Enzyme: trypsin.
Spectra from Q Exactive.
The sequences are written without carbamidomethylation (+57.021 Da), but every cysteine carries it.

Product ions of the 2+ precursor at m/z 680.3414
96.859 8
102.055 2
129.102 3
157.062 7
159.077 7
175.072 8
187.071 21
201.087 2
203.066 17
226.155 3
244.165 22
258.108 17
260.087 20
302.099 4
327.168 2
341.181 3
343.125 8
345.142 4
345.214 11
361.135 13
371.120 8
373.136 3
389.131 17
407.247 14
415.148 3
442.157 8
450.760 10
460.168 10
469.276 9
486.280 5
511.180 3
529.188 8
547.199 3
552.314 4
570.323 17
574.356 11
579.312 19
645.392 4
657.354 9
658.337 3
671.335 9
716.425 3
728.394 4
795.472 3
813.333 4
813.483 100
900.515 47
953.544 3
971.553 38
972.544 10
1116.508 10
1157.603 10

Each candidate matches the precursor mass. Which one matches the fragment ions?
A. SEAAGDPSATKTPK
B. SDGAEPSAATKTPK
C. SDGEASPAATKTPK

C. Matches (b and y ions) = 5 for A, 13 for B and 18 for C.

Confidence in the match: very strong
Peaks accounted for: [(244.17, "y(2)"), (345.21, "y(3)"), (574.36, "y(5)"), (645.39, "y(6)"), (716.43, "y(7)"), (813.48, "y(8)"), (407.25, "y(8)++"), (900.52, "y(9)"), (450.76, "y(9)++"), (971.55, "y(10)"), (486.28, "y(10)++"), (579.31, "y(12)++"), (203.07, "b(2)"), (260.09, "b(3)"), (389.13, "b(4)"), (460.17, "b(5)"), (547.20, "b(6)"), (1116.51, "b(12)"), (129.10, "y(1)-H2O"), (226.16, "y(2)-H2O"), (795.47, "y(8)-H2O"), (953.54, "y(10)-H2O"), (371.12, "b(4)-H2O"), (442.16, "b(5)-H2O"), (529.19, "b(6)-H2O"), (175.07, "a(2)"), (361.14, "a(4)"), (671.34, "parent-H2O++"), (159.08, "int(AS)"), (187.07, "int(GE)"), (201.09, "int(EA)"), (258.11, "int(GEA)"), (302.10, "int(DGE)"), (327.17, "int(ASPA)"), (341.18, "int(PAAT)"), (345.14, "int(GEAS)"), (373.14, "int(DGEA)"), (469.28, "int(PAATK)"), (570.32, "int(PAATKT)"), (102.06, "Imm-E")]